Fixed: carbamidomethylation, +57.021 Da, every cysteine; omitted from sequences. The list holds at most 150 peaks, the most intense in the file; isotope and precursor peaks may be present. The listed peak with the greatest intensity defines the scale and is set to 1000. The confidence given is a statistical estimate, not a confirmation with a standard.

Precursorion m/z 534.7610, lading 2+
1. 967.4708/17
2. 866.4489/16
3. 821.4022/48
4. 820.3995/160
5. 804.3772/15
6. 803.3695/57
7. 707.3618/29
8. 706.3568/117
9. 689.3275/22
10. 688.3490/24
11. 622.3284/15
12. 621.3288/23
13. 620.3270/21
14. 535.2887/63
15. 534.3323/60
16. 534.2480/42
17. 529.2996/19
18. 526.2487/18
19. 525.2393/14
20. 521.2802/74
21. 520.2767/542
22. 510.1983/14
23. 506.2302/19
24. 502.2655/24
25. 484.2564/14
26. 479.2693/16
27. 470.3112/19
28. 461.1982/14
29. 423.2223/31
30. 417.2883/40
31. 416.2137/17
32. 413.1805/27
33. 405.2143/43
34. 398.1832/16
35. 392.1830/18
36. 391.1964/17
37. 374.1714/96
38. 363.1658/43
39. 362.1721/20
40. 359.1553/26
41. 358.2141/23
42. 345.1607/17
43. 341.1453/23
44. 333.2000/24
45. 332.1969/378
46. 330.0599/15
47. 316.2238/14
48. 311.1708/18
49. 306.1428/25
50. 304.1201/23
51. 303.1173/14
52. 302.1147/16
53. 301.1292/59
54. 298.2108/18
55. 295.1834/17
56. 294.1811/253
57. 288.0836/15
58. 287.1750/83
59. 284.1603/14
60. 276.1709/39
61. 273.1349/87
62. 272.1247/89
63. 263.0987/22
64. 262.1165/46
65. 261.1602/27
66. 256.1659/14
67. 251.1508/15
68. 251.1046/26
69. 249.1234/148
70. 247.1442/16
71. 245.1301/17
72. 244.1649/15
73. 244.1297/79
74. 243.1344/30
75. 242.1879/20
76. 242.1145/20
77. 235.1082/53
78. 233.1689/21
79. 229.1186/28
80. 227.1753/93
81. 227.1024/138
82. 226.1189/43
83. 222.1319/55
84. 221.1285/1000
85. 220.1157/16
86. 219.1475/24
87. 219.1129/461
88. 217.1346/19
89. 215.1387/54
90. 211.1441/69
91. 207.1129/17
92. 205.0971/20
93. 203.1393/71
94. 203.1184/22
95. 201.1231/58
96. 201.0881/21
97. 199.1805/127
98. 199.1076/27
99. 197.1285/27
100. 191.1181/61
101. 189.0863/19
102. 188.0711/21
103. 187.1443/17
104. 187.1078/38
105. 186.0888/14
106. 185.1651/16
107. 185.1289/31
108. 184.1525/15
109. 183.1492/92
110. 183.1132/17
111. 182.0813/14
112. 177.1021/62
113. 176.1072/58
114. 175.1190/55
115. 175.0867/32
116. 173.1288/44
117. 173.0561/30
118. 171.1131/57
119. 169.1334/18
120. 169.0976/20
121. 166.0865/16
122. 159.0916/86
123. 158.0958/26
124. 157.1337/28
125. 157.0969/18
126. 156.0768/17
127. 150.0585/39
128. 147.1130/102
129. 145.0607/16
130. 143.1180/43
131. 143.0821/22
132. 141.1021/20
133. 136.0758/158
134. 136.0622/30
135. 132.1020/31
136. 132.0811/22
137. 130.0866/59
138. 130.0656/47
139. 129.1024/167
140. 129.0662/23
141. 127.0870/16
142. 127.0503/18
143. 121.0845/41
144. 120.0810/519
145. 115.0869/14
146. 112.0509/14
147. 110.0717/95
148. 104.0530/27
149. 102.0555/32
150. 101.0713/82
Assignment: TFNWPEFK (high)
Theoretical neutral mass: 1067.5076 Da; Cleavages seen: 7 of 7; Measured neutral mass: 1067.507 Da; Specificity: one end was not made by the enzyme
Matched peaks: 102.0555 -> imm. E; 120.0810 -> imm. F; 121.0845 -> imm. F 13C; 129.1024 -> y1-H2O; 130.0866 -> y1-NH3; 147.1130 -> y1; 159.0916 -> imm. W; 199.1076 -> internal PE-CO; 221.1285 -> a2; 222.1319 -> a2 13C; 227.1024 -> internal PE; 249.1234 -> b2; 262.1165 -> internal FN; 273.1349 -> internal NW-CO; 276.1709 -> y2-H2O; 294.1811 -> y2; 295.1834 -> y2 13C; 301.1292 -> internal NW; 363.1658 -> b3; 374.1714 -> internal PEF; 398.1832 -> internal NWP; 405.2143 -> y3-H2O; 413.1805 -> internal WPE; 423.2223 -> y3; 502.2655 -> y4-H2O; 520.2767 -> y4; 521.2802 -> y4 13C; 526.2487 -> precursor-NH3^2; 688.3490 -> y5-H2O; 689.3275 -> y5-NH3; 706.3568 -> y5; 707.3618 -> y5 13C; 803.3695 -> y6-NH3; 804.3772 -> y6-NH3 13C; 820.3995 -> y6; 821.4022 -> y6 13C; 967.4708 -> y7

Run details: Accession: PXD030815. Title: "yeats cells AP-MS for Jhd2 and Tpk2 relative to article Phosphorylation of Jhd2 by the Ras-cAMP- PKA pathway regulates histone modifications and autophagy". The material is from Saccharomyces cerevisiae. The proteins had been digested by trypsin. Instrument: Q Exactive HF; fragmentation: HCD.